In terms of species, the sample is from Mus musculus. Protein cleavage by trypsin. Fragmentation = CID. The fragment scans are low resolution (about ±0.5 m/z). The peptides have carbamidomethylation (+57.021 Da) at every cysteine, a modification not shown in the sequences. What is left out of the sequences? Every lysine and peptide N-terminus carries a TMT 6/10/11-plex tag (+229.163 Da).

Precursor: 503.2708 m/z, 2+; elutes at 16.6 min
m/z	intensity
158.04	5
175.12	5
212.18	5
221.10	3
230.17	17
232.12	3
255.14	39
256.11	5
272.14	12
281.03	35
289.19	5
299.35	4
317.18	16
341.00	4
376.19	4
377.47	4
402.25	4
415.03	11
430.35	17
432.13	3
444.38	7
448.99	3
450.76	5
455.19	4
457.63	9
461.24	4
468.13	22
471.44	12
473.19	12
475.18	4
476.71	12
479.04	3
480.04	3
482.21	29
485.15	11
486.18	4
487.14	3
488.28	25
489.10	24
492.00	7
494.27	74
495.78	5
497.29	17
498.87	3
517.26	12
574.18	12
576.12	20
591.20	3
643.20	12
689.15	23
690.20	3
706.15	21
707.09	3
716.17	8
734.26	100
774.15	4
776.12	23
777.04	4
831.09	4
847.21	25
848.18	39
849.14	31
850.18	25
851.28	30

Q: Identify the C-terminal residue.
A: R (arginine).

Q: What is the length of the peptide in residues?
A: The peptide is 7 residues long.

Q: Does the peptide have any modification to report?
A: No, none to report.

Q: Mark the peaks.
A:
175.12: y_1+
272.14: y_2+
432.13: y_3+
489.10: y_4+
576.12: y_5+
689.15: y_6+
317.18: b_1+
517.26: b_3+
574.18: b_4+
734.26: b_5+
158.04: y_1-NH3+
415.03: y_3-NH3+
716.17: b_5-H2O+
289.19: a_1+
402.25: a_2+
494.27: precursor-H2O++
690.20: y_6+ isotope

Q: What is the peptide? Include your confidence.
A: SLSGCPR [99%]

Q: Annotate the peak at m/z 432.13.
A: m/z 432.13 is y_3+: the last 3 residues (CPR), charge 1+.